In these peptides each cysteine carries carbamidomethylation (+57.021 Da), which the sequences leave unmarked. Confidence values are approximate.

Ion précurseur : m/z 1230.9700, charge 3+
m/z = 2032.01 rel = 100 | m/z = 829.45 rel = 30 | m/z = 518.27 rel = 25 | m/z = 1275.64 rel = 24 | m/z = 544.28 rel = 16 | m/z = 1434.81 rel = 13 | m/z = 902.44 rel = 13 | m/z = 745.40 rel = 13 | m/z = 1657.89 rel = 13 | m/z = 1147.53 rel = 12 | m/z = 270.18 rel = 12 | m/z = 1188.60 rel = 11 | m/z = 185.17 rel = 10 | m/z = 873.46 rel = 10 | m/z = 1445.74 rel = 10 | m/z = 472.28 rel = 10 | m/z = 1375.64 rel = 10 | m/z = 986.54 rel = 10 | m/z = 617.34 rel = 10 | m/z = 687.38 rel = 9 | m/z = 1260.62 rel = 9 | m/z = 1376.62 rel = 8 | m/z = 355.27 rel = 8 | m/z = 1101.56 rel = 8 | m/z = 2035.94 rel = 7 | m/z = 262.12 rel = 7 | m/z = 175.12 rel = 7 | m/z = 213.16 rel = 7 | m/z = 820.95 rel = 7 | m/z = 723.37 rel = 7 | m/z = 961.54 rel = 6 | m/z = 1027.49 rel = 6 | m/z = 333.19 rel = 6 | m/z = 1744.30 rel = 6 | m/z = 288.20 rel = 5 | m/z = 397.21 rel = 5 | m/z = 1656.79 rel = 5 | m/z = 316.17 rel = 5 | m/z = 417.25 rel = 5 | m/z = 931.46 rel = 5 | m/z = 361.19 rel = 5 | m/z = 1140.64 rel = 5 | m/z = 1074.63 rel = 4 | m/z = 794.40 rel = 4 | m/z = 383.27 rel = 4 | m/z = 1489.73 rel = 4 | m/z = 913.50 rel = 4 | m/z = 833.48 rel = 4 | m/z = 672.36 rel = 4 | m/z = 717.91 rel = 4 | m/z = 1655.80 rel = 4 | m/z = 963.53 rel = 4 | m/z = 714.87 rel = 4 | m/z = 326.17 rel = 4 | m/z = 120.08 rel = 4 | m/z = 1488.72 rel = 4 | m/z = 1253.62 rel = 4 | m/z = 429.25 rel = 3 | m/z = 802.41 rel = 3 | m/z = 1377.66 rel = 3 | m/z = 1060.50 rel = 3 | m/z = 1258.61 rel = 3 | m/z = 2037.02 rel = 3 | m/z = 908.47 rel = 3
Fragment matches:
175.12 y1 +R
333.19 y3 +SA
518.27 y6 +GGA
617.34 y7 +V
745.40 y8 +Q
873.46 y9 +Q
986.54 y10 +L
1101.56 y11 +D
1188.60 y12 +S
1275.64 y13 +S
1445.74 y15 +GL
723.37 y15++
1657.89 y17 +VI
829.45 y17++
1258.61 y13-NH3
270.18 internal IGV
383.27 internal VIGL
120.08 F immonium
What it could be:
* ERIGVDLIM(+15.99)KTCFSPNRVIGLSSDLQQVGGASAR, 90%
Modified residues: oxidation on M9 | Calculated monoisotopic mass: 3689.8981 Da | Intensity explained: 35% | Source protein: Eukaryotic translation initiation factor 3 subunit F (EIF3F, O00303) | Species: Homo sapiens | Measured neutral mass: 3689.888 Da

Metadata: Biological source: Homo sapiens. Fragmentation | HCD.